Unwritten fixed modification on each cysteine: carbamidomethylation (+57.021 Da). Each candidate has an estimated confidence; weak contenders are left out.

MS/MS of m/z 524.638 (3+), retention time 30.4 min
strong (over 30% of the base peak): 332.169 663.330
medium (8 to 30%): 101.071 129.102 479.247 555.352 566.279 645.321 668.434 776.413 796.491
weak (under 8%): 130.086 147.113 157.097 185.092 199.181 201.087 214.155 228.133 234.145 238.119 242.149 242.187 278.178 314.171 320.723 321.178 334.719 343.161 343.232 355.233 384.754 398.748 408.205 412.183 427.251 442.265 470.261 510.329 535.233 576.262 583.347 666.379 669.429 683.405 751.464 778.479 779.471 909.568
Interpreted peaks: 101.071 Q immonium; 129.102 y(1)-H2O; 130.086 y(1)-NH3; 147.113 y(1); 157.097 int PS-CO; 185.092 int PS; 201.087 int AE; 214.155 int LQ-CO; 234.145 y(2); 242.149 int LQ; 242.187 b(2); 278.178 b(5)++; 314.171 int AEL; 321.178 y(3); 332.169 y(7)++; 334.719 b(6)++; 343.161 int PSAS; 355.233 int LLQ; 398.748 b(7)++; 408.205 y(4); 442.265 b(4); 479.247 y(5); 555.352 b(5); 566.279 y(6); 645.321 y(7)-H2O; 663.330 y(7); 668.434 b(6); 776.413 y(8); 778.479 b(7)-H2O; 779.471 b(7)-NH3; 796.491 b(7); 909.568 b(8)
Candidate peptides:
1) LKAELLQLPSASSSK	very high, 99%
Elemental formula: C69H122N18O23
Monoisotopic mass: 1570.8930 Da
Observed mass: 1570.892 Da

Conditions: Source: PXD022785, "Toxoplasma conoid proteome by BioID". The biological source of the sample is Toxoplasma gondii RH. Experimental condition: strain: RH Δku80 TATi; material: tachyzoites; treatment: biotin; dose: 150 µM; time: 24 h; medium: ED1 medium in human foreskin fibroblasts; extract: streptavidin pulldown. Digestion: trypsin. Source instrument: Q Exactive.